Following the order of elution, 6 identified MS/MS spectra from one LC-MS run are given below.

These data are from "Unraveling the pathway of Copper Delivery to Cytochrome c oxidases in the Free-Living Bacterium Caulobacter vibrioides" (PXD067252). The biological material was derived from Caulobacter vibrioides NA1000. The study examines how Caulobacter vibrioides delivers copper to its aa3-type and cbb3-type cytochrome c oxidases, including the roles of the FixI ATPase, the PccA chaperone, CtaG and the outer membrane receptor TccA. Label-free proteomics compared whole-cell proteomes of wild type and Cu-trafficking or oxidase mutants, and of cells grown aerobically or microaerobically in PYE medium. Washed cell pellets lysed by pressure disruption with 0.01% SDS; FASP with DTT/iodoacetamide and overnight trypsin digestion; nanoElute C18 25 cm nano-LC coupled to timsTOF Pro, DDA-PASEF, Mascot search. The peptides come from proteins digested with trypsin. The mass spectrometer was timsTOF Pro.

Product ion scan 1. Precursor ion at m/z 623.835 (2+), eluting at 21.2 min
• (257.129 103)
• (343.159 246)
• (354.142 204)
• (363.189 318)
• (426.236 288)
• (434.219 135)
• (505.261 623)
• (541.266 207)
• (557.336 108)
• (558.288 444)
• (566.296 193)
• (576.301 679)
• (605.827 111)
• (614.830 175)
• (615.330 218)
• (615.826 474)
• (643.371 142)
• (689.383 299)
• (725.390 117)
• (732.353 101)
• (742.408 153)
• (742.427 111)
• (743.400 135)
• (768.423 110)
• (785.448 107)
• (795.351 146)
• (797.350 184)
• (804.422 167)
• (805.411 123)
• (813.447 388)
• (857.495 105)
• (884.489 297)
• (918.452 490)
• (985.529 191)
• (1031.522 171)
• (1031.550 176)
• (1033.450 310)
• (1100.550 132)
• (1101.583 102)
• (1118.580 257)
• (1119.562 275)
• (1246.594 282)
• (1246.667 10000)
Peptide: KSINDIAAATDK
Probability correct: 0.99
Molecular formula: C52H91N15O20
Bonds covered: 11 of 11
From protein: Chemoreceptor McpA (mcpA, Q00986)
Protein positions: 220-231
Peak assignments: 1246.67: parent; 576.30: y6; 505.26: y5; 918.45: y9; 558.29: b5; 813.45: b8; 363.19: y3; 689.38: y7; 884.49: b9; 426.24: b4-NH3; 1118.58: y11; 343.16: int(IND); 615.33: parent-NH3 2+; 541.27: b5-NH3; 985.53: b10; 1031.55: y10; 614.83: parent-H2O 2+; 804.42: y8; 742.41: b7; 434.22: y4; 1100.55: b11; 725.39: b7-NH3; 785.45: a8

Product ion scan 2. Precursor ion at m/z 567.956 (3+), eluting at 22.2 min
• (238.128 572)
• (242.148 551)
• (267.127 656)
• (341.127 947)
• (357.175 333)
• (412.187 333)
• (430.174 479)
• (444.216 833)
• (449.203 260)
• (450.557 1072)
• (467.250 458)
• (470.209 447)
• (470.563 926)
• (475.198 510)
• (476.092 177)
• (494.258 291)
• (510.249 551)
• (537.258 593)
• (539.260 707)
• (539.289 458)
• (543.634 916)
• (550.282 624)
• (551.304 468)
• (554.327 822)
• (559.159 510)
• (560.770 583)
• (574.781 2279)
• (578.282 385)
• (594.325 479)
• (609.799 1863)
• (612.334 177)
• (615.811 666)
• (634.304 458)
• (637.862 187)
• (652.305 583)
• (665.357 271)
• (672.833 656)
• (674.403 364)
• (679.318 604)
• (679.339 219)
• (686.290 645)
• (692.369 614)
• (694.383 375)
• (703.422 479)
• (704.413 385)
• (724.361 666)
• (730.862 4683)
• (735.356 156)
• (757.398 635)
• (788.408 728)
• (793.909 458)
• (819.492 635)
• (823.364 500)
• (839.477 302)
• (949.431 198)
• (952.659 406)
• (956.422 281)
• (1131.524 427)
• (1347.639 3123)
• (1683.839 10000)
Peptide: QLLEAGAHFGHQTHR
Probability correct: 0.90
Molecular formula: C74H112N26O21
Bonds covered: 6 of 14
From protein: Small ribosomal subunit protein uS2 (rpsB, B8GWS3)
Protein positions: 10-24
Peak assignments: 730.86: y13 2+; 1347.64: y12; 609.80: y11 2+; 537.26: y9-NH3 2+; 242.15: b2; 510.25: y8 2+; 594.33: b6-H2O; 467.25: b4-NH3; 665.36: b7-H2O; 612.33: b6; 735.36: y6

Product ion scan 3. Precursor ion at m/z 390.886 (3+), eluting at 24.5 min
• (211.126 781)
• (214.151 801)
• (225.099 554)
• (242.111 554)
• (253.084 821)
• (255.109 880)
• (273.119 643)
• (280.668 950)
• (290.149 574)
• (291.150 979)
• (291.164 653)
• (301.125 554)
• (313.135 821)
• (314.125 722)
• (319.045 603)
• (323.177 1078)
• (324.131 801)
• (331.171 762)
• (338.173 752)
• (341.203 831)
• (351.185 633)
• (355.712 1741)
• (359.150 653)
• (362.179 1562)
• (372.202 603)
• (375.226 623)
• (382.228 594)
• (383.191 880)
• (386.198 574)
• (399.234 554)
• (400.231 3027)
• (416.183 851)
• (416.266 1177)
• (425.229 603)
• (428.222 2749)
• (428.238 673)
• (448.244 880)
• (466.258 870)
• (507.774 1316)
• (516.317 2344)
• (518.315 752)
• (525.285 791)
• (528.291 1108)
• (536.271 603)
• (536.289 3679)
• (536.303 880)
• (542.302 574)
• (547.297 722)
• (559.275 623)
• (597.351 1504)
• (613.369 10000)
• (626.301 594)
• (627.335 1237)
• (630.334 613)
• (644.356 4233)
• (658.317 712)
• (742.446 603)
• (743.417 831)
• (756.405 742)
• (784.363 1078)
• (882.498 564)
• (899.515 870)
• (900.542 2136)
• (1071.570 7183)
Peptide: VGDRVPMQIR
Probability correct: 0.99
Molecular formula: C49H87N17O14S
Bonds covered: 6 of 9
From protein: DegP/HtrA-family serine protease (CCNA_01341, A0A0H3C696)
Protein positions: 345-354
Peak assignments: 1071.57: y9; 644.36: y5; 536.29: y9 2+; 428.22: b4; 507.77: y8 2+; 899.52: y7; 743.42: y6; 547.30: y4; 882.50: y7-NH3; 399.23: y3-NH3

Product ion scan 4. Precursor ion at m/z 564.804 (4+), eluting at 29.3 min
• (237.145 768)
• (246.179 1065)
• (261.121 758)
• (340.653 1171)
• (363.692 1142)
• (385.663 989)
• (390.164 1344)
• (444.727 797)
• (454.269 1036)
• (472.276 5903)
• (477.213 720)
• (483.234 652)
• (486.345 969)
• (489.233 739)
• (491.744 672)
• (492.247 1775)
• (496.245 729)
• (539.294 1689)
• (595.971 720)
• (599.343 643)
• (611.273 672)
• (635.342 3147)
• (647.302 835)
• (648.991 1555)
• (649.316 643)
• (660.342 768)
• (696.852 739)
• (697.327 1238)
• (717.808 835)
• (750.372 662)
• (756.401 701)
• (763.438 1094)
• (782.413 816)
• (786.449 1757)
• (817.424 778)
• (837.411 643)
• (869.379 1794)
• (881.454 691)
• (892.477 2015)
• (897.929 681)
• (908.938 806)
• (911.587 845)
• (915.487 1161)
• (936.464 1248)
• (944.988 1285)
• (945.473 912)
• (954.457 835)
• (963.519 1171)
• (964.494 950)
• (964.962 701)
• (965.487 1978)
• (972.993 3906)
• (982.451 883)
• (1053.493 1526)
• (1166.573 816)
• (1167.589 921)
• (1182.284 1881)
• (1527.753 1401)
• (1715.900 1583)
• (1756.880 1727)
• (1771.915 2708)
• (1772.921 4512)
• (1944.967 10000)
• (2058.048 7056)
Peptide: VVIGDGPQREELAEKYPEVK
Probability correct: 0.99
Molecular formula: C100H162N26O33
Bonds covered: 10 of 19
From protein: GT1-family glycosyltransferase (CCNA_03455, A0A0H3CEZ7)
Protein positions: 211-230
Peak assignments: 1944.97: y17; 2058.05: y18; 472.28: y4; 1772.92: y15; 972.99: y17 2+; 635.34: y5; 892.48: y7; 492.25: int(AEKY); 1715.90: y14; 648.99: y17 3+; 390.16: int(YPE); 963.52: y8; 763.44: y6; 246.18: y2; 454.27: y4-H2O; 489.23: int(YPEV)

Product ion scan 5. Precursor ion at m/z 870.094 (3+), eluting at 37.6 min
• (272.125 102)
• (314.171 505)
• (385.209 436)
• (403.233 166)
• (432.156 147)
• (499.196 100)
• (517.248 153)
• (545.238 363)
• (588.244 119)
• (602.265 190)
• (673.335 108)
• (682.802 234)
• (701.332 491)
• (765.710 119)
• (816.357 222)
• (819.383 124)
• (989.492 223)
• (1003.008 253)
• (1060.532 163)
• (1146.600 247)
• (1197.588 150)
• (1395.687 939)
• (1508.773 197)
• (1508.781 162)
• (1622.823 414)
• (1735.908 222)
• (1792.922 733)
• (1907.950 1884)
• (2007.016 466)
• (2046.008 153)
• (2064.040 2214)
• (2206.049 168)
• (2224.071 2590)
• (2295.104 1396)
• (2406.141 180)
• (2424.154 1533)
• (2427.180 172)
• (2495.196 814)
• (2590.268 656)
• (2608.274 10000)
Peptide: IAEAC[Carbamidomethyl]GVDGLNLPTHAGLTEADIDR
Probability correct: 0.99
Molecular formula: C109H178N32O40S
Bonds covered: 17 of 24
From protein: GDP-perosamine synthase (per, Q9A9H3)
Protein positions: 337-361
Peak assignments: 2608.27: parent; 2224.07: y21; 2064.04: y20; 1907.95: y18; 2424.15: y23; 2295.10: y22; 1395.69: y13; 2495.20: y24; 1792.92: y17; 314.17: b3; 701.33: b7; 2007.02: y19; 385.21: b4; 1622.82: y15; 545.24: b5; 989.49: y9; 816.36: b8; 1735.91: y16; 1508.77: y14; 602.27: b6; 2406.14: y23-H2O; 2206.05: b22; 403.23: y3; 1060.53: y10; 517.25: a5; 1197.59: y11; 432.16: int(AEAC[Carbamidomethyl]); 819.38: y7; 765.71: y22 3+; 673.34: a7; 272.13: int(AEA)

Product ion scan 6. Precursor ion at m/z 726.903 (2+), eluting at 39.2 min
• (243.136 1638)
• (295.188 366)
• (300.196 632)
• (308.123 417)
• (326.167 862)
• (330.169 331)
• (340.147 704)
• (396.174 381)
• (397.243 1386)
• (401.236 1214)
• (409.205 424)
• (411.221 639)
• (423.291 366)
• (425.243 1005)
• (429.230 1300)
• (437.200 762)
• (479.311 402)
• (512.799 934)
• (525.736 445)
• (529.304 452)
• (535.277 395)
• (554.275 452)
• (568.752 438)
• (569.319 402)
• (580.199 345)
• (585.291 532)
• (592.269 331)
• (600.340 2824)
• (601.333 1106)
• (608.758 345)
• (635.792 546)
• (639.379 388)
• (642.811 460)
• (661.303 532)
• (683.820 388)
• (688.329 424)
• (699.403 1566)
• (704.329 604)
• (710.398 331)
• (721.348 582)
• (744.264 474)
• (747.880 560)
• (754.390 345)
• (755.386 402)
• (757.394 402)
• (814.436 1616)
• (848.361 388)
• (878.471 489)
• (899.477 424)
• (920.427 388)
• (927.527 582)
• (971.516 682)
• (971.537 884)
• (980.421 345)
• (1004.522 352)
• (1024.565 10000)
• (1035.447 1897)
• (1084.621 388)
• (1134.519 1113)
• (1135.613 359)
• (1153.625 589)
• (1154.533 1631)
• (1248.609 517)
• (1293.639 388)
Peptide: VSIEPIDVPLGADK
Probability correct: 0.90
Molecular formula: C65H109N15O22
Bonds covered: 6 of 13
From protein: DctA-YdbH superfamily protein (CCNA_03665, A0A0H3CCS4)
Protein positions: 867-880
Peak assignments: 1024.57: y10; 600.34: y6; 814.44: y8; 699.40: y7; 429.23: b4; 425.24: int(PIDV); 512.80: y10 2+; 411.22: b4-H2O; 300.20: b3; 1153.63: y11; 927.53: y9; 639.38: b6; 1135.61: y11-H2O; 754.39: b7; 330.17: int(SIE)